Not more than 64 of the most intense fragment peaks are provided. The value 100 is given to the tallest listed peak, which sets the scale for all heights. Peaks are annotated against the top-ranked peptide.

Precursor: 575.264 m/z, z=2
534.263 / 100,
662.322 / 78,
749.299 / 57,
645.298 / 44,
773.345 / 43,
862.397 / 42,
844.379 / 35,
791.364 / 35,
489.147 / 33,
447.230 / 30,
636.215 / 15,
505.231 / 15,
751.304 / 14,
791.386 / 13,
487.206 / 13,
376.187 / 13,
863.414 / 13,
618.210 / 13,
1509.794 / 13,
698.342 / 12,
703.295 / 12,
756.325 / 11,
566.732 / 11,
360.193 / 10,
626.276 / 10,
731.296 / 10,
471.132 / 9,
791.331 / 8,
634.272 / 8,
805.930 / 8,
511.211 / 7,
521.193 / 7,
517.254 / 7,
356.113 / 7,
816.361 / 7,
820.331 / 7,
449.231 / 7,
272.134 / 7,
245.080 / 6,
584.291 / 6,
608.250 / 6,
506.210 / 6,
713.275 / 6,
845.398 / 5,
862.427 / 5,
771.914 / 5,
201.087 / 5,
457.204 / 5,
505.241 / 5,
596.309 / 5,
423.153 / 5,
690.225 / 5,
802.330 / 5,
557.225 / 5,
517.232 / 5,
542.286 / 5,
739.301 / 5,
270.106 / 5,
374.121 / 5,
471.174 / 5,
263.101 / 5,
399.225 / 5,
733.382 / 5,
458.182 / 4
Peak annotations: 505.231 y4; 645.298 b5; 863.414 b7; 845.398 b7-18
Peptide call: LDEMRFAHM
Certainty: probable
Modifications: none | Formula: C49H76N14O14S2 | Calculated monoisotopic mass: 1148.5107 Da | Matched intensity: 8% | Cleavages seen: 2 of 8 | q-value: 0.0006 | Taxon: Schizosaccharomyces pombe | Residues the ladder does not order: L1-R5, F6-A7, H8-M9

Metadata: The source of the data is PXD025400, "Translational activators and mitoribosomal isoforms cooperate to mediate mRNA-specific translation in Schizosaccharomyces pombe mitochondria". Organism: Schizosaccharomyces pombe 927. The sample: material: mitochondria; extract: anti-cMyc immunoprecipitate. Protease: trypsin. Data were collected on timsTOF Pro.